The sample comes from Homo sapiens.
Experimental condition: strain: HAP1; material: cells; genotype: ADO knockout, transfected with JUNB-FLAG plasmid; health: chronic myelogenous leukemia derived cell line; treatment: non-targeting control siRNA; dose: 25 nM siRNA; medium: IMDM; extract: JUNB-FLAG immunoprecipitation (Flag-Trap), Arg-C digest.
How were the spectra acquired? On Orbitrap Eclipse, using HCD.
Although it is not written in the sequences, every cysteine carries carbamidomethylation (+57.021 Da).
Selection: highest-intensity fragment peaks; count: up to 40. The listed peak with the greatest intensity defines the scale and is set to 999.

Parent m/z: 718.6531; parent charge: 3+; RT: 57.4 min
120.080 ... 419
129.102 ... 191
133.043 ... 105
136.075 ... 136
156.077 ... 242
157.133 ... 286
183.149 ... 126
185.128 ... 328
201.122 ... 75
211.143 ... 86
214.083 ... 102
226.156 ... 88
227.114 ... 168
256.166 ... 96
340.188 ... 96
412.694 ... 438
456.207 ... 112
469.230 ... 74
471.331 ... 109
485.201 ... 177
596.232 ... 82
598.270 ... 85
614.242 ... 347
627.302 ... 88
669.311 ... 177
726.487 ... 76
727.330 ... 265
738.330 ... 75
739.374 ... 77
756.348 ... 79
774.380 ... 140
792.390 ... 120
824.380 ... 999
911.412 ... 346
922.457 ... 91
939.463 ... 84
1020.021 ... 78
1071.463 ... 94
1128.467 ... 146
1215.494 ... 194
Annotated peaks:
m/z 120.080: F immonium
m/z 133.043: C(cam) immonium
m/z 156.077: y1
m/z 157.133: a2
m/z 183.149: internal PI-CO
m/z 185.128: b2
m/z 211.143: internal PI
m/z 227.114: y2
m/z 256.166: b3
m/z 340.188: internal PIE
m/z 412.694: y7²⁺
m/z 456.207: y8²⁺
m/z 469.230: internal PIEE
m/z 485.201: y4
m/z 596.232: y5-H2O
m/z 598.270: internal PIEEE
m/z 614.242: y5
m/z 627.302: b7-H2O
m/z 669.311: internal PIEEEA
m/z 727.330: y6
m/z 774.380: b8-H2O
m/z 792.390: b8
m/z 824.380: y7
m/z 911.412: y8
m/z 939.463: b9
m/z 1128.467: y10
m/z 1215.494: y11
Possible identities: {"ALASNTSFFSGCSPIEEEAH": "firm, 99%"}
Explained intensity: 82%
Backbone bonds with an ion: 12 of 19
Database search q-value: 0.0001